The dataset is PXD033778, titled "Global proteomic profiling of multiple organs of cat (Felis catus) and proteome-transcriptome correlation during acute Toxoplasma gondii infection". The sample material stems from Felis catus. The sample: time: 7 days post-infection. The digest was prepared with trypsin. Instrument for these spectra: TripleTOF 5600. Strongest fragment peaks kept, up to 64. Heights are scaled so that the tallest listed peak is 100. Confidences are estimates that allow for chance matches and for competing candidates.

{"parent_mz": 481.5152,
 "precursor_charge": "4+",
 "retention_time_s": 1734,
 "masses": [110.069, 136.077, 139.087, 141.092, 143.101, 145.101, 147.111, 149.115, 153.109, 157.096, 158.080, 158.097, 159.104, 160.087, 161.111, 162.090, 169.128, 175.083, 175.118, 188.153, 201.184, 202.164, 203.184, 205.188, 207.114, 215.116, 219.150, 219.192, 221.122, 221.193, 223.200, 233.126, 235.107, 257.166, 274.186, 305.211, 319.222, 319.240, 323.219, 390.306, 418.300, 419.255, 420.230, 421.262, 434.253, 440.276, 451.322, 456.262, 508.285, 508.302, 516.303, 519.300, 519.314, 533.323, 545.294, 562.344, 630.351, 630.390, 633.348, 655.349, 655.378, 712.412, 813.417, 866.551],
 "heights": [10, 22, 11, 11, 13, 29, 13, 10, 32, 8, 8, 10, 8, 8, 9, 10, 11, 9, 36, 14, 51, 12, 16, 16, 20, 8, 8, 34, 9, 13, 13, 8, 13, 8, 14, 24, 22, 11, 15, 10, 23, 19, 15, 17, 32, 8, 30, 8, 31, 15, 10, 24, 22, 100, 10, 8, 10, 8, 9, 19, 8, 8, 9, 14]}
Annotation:
y1 +R: 175.118
y2 +V: 274.186
y4 +SF: 508.285
y5 +F: 655.349
y7 +GT: 813.417
b1 +[iTRAQ8plex]-E: 434.253
b2 +K[iTRAQ8plex]: 866.551
intact tag: 305.211
Rank 1: [iTRAQ8plex]-EK[iTRAQ8plex]EDGTFSFVR
P(correct): 99%
Modified residues: an iTRAQ 8-plex tag on the N-terminus and an iTRAQ 8-plex tag on K2 | Calculated monoisotopic mass: 1922.0359 Da | Intensity explained: 17% | Bonds covered: 7 of 10 | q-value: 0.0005 | Protein: Sorting nexin-17 (SNX17, A0ABI7X699) | Taxon: Felis catus | Precursor neutral mass: 1922.032 Da | Order not shown by the fragments: E3-D4, G5-T6, S8-F9